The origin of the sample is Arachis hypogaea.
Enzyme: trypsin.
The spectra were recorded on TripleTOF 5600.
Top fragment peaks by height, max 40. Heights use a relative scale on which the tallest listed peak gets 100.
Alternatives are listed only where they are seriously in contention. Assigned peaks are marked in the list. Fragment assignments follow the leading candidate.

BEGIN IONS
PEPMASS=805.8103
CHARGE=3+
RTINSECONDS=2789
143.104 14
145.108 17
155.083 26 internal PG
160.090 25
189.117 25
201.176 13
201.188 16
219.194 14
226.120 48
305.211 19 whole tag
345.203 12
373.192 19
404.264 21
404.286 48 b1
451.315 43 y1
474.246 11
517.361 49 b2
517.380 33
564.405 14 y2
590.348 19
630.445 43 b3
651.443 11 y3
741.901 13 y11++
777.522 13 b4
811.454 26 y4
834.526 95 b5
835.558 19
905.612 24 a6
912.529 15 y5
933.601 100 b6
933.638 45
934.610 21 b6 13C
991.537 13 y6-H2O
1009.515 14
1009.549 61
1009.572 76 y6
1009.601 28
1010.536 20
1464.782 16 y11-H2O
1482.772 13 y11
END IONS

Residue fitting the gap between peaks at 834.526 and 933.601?
A difference of 99.075 is observed; it matches valine (V), residue mass 99.068.

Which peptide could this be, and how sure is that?
(+304.21)-VIIFGVPGAFTPTC(+57.02)SLK(+304.21) (prob. 99%)

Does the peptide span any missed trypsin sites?
No site was missed.

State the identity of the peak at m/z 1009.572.
The ion at m/z 1009.572 is y6, corresponding to the last 6 residues (PTCSLK), charge 1+.